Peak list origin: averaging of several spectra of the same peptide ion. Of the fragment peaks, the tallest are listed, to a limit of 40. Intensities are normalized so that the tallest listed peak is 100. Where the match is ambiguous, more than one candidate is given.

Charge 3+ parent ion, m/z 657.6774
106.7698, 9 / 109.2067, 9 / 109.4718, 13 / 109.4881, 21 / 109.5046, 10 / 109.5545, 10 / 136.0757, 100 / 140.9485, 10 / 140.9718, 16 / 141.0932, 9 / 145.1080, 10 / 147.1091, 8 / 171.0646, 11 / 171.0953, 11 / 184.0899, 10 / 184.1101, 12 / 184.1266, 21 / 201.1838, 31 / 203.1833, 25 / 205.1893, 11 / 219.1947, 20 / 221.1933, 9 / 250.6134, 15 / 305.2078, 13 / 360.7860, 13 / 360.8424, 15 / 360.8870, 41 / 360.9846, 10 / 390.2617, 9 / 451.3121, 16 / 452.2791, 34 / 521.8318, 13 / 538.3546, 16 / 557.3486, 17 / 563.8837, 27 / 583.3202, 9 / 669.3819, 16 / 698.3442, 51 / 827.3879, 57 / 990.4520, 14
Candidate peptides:
- [iTRAQ8plex]-FMDEYQAIMSK[iTRAQ8plex] (99%)
PTMs: an iTRAQ 8-plex tag on the N-terminus and an iTRAQ 8-plex tag on K11 | Bonds covered: 8 of 10 | Residues whose order the peaks leave open: Q6-I8
Fragment matches:
106.7698, 9 "n/a" / 109.2067, 9 "n/a" / 109.4718, 13 "n/a" / 109.4881, 21 "n/a" / 109.5046, 10 "n/a" / 109.5545, 10 "n/a" / 136.0757, 100 "immonium Y" / 140.9485, 10 "n/a" / 140.9718, 16 "n/a" / 141.0932, 9 "n/a" / 145.1080, 10 "n/a" / 147.1091, 8 "n/a" / 171.0646, 11 "n/a" / 171.0953, 11 "n/a" / 184.0899, 10 "n/a" / 184.1101, 12 "n/a" / 184.1266, 21 "n/a" / 201.1838, 31 "n/a" / 203.1833, 25 "n/a" / 205.1893, 11 "n/a" / 219.1947, 20 "n/a" / 221.1933, 9 "n/a" / 250.6134, 15 "n/a" / 305.2078, 13 "intact tag" / 360.7860, 13 "n/a" / 360.8424, 15 "n/a" / 360.8870, 41 "n/a" / 360.9846, 10 "n/a" / 390.2617, 9 "n/a" / 451.3121, 16 "y1" / 452.2791, 34 "b1" / 521.8318, 13 "n/a" / 538.3546, 16 "y2" / 557.3486, 17 "n/a" / 563.8837, 27 "n/a" / 583.3202, 9 "b2" / 669.3819, 16 "y3" / 698.3442, 51 "b3" / 827.3879, 57 "b4" / 990.4520, 14 "b5"

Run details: Species sampled: Arabidopsis thaliana. Fragmentation = HCD.